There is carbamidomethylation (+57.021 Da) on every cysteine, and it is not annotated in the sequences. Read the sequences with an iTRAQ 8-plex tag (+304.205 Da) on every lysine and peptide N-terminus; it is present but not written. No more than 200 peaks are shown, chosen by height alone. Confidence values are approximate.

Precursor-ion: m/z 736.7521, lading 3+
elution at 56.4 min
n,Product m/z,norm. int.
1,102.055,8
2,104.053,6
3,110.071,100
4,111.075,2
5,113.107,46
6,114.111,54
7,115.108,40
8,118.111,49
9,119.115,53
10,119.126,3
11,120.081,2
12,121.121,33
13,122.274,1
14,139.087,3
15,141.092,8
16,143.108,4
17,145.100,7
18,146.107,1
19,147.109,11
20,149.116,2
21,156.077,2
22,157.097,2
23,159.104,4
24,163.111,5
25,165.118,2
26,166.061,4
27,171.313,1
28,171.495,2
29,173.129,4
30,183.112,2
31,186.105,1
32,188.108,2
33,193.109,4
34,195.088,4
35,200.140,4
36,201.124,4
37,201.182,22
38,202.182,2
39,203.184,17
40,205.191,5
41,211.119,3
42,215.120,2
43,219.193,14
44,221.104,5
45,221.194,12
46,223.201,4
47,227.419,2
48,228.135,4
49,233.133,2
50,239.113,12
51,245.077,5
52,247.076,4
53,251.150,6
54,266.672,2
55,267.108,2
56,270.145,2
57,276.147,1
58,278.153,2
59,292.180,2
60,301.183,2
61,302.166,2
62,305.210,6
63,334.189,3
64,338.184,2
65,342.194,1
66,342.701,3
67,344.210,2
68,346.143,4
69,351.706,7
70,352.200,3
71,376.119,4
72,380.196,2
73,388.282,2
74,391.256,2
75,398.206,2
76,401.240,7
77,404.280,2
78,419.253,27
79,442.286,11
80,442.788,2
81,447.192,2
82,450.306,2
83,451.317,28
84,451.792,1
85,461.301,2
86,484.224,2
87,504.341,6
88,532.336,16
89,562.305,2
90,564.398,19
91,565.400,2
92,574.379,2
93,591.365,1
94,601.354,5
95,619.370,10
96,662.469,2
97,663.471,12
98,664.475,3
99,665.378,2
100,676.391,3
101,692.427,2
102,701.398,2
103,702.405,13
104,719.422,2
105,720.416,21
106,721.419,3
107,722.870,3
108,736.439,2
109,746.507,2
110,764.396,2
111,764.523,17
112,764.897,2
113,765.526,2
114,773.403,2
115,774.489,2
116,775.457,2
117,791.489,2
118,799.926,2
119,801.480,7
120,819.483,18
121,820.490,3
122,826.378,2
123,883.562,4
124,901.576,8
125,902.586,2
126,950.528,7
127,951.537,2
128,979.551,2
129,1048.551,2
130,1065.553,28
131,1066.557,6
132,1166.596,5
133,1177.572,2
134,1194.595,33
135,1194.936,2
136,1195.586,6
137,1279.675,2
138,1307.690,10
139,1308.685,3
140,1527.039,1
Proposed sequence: NLSTVMDEIHTVLK (99%)
Mods: only the fixed ones | Theoretical neutral mass: 2207.2445 Da | Precursor error: -4.5 ppm | Explained intensity: 77% | Residues whose order the peaks leave open: none
Matched peaks:
110.071	immonium H
114.111	tag reporter
119.115	tag reporter
118.111	tag reporter
113.107	tag reporter
115.108	tag reporter
1194.595	b8
121.121	tag reporter
451.317	y1
1065.553	b7
419.253	b1
720.416	b4
564.398	y2
819.483	b5
764.523	y4
532.336	b2
702.405	b4-H2O
663.471	y3
239.113	int HT
442.286	y5-H2O++
619.370	b3
1307.690	b9
102.055	immonium E
901.576	y5
950.528	b6
801.480	b5-H2O
401.240	int LSTV
504.341	a2
104.053	immonium M
251.150	int IH
305.210	tag ion
1066.557	b7 M+1
221.104	int HT-H2O
245.077	int DE
1166.596	a8
601.354	b3-H2O
247.076	int MD
376.119	int MDE
173.129	int LS-CO
883.562	y5-H2O
346.143	int VMD
201.124	int LS
1308.685	b9 M+1
820.490	b5 M+1
722.870	b10++
664.475	y3 M+1
352.200	int IHT
334.189	int IHT-H2O
211.119	int HT-CO
721.419	b4 M+1
1177.572	b8-NH3
565.400	y2 M+1
1279.675	a9
746.507	y4-H2O
442.788	y5-H2O++ M+1
391.256	a1
764.396	b11-H2O++
183.112	int LS-H2O
951.537	b6 M+1
111.075	immonium H M+1
338.184	int HTV
791.489	a5
764.897	b11-H2O++ M+1
765.526	y4 M+1
692.427	a4
773.403	b11++
902.586	y5 M+1
447.192	int TVMD
591.365	a3

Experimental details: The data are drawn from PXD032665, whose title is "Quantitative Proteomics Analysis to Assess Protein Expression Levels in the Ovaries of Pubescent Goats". Species: Capra hircus. The sample: strain: Anhui white goat; material: ovary; itraq mix: prepubertal and pubertal ovaries. Digest: trypsin. Measurements were performed with Q Exactive HF as the instrument.